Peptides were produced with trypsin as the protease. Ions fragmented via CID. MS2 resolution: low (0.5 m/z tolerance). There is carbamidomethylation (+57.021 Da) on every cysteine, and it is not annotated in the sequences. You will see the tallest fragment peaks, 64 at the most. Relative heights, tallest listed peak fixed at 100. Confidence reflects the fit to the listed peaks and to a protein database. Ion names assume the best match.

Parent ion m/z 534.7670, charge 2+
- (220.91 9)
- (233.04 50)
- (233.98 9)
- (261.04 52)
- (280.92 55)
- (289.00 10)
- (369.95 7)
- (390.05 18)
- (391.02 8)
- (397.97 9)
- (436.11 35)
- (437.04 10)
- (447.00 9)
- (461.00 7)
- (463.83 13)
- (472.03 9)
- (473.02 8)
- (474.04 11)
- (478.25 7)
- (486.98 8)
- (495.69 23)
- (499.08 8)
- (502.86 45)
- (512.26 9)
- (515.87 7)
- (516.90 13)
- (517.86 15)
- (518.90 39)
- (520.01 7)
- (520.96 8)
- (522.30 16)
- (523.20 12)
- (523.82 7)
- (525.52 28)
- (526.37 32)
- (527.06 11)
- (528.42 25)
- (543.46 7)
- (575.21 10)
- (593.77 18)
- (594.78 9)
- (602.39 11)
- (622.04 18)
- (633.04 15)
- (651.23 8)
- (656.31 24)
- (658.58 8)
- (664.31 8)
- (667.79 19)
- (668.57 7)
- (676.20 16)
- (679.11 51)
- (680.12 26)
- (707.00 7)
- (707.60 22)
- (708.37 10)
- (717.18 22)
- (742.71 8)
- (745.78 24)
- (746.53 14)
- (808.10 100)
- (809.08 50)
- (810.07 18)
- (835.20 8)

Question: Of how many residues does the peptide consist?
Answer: It contains 8 residues.

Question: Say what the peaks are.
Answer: y2 289.00; y3 436.11; y4 622.04; y5 679.11; y6 808.10; y7^2+ 461.00; b2 261.04; b3 390.05; b4 447.00; b5 633.04; a2 233.04; parent-H2O^2+ 525.52; y3 M+1 437.04; y5 M+1 680.12; y6 M+1 809.08

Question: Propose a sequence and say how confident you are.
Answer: FLEGWFNR
Estimated confidence: high, 99%

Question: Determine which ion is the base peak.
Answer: m/z 808.10 = y6; the last 6 residues (EGWFNR), charge 1+.